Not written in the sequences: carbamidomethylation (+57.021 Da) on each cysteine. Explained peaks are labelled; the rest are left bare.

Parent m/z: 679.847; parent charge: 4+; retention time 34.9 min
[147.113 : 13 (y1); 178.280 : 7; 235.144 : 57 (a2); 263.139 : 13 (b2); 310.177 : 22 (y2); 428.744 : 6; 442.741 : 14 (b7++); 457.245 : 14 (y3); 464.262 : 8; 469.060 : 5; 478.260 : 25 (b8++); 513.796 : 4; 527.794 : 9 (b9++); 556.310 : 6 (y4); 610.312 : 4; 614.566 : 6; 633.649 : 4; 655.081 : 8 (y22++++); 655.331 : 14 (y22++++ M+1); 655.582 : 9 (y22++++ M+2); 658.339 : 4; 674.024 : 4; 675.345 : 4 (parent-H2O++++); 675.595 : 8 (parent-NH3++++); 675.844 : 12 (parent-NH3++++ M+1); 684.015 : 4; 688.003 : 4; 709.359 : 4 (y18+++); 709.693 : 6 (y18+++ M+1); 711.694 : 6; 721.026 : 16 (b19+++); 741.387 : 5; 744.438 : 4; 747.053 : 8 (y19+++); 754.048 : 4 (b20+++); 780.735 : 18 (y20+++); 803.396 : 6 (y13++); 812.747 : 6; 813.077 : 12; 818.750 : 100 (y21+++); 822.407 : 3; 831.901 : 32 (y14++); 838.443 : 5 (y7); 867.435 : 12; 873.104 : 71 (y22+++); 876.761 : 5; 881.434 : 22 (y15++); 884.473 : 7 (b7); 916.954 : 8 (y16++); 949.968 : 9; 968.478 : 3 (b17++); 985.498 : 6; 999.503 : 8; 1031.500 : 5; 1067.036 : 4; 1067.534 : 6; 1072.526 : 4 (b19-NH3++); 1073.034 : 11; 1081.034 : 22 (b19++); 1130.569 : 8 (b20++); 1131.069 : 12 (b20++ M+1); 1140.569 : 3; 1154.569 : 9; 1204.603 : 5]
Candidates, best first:
  VYNTLRHAVGTMYRSEGPQVFYK, very strong, 99%
Mods: none | Explained intensity: 76% | Protein match: Mitochondrial thiamine pyrophosphate carrier (SLC25A19, Q9HC21) | Location: 154-176 | Stretches of unproven order: R6-H7, T11-E16, P18-Q19

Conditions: Organisms in this study: Homo sapiens and Mus musculus. The sample: genotype: JMJD5 catalytically dead mutant. The enzyme used for digestion was trypsin. MS/MS on Orbitrap Fusion Lumos, fragmentation by HCD.